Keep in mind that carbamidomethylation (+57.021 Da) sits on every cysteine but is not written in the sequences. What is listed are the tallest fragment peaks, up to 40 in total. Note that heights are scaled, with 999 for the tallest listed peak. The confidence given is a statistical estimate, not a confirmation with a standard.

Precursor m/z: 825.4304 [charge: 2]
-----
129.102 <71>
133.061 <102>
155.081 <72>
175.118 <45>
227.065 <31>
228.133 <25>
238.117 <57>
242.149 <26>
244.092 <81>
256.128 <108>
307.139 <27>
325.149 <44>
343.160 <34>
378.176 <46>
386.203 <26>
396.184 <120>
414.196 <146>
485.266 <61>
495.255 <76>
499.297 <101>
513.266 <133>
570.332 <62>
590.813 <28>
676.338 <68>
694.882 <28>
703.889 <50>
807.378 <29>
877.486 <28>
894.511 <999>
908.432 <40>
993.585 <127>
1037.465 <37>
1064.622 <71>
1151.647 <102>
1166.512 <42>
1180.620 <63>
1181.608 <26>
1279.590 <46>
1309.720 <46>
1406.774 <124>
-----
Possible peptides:
#1 DQPGTSAVPNLAPVGAR (99%)
Chemical formula: C70H116N22O24; Calculated mass: 1648.8533 Da; Error: -4.3 ppm; Share of listed intensity explained: 72%; Backbone bonds with an ion: 9 of 16
Peak annotations:
-----
129.102 <71> "?"
133.061 <102> "?"
155.081 <72> "int(PG)"
175.118 <45> "y1+"
227.065 <31> "b2-NH3+"
228.133 <25> "int(NL)"
238.117 <57> "int(PGT-H2O)"
242.149 <26> "?"
244.092 <81> "b2+"
256.128 <108> "int(PGT)"
307.139 <27> "?"
325.149 <44> "?"
343.160 <34> "int(PGTS)"
378.176 <46> "?"
386.203 <26> "?"
396.184 <120> "?"
414.196 <146> "int(PGTSA)"
485.266 <61> "?"
495.255 <76> "?"
499.297 <101> "y5+"
513.266 <133> "int(PGTSAV)"
570.332 <62> "y6+"
590.813 <28> "?"
676.338 <68> "?"
694.882 <28> "y15-H2O++"
703.889 <50> "y15++"
807.378 <29> "?"
877.486 <28> "y9-NH3+"
894.511 <999> "y9+"
908.432 <40> "?"
993.585 <127> "y10+"
1037.465 <37> "?"
1064.622 <71> "y11+"
1151.647 <102> "y12+"
1166.512 <42> "?"
1180.620 <63> "?"
1181.608 <26> "?"
1279.590 <46> "?"
1309.720 <46> "y14+"
1406.774 <124> "y15+"
-----

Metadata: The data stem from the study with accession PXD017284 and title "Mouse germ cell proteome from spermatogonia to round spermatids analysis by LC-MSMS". The sample derives from Mus musculus. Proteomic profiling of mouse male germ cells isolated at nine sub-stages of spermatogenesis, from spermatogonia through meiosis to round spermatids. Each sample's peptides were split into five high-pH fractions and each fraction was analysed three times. Recorded for this sample: material: male germ cells; fraction: fraction 3. Digestion: trypsin. Spectra were recorded on Q Exactive HF using HCD fragmentation.